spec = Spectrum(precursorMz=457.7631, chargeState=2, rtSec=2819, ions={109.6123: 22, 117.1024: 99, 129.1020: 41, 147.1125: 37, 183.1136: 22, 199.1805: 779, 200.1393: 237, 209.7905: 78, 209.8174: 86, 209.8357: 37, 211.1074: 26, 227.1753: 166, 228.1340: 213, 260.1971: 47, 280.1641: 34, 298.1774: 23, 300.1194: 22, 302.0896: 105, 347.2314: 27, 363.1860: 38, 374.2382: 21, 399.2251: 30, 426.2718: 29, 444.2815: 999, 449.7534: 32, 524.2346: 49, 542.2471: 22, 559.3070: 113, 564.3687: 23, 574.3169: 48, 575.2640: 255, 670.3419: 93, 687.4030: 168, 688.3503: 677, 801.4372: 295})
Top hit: IIEDPSIK
Reliability: 99%
Other possibilities: n/a
PTMs: none; Mass error: -0.4 ppm; Explained intensity: 68%; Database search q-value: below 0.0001; Taxon: Liquorilactobacillus hordei; Neutral mass: 913.512 Da
Assigned peaks: y4 = 444.2815 | a2 = 199.1805 | y6 = 688.3503 | y7 = 801.4372 | b2 = 227.1753 | y5 = 559.3070 | y6-H2O = 670.3419 | y2 = 260.1971 | y1-H2O = 129.1020 | y1 = 147.1125 | internal PSI-H2O = 280.1641 | y4-H2O = 426.2718 | y3 = 347.2314 | internal PSI = 298.1774 | internal DPS = 300.1194

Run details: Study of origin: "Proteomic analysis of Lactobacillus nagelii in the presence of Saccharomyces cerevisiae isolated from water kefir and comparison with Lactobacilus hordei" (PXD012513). Conditions of this sample: organism: Liquorilactobacillus hordei; strain: TMW 1.1822; material: whole culture cells; treatment: none (single culture); time: 10 hour; medium: water kefir medium. The protease used was trypsin. The instrument in this experiment was Q Exactive HF; ions were fragmented by HCD.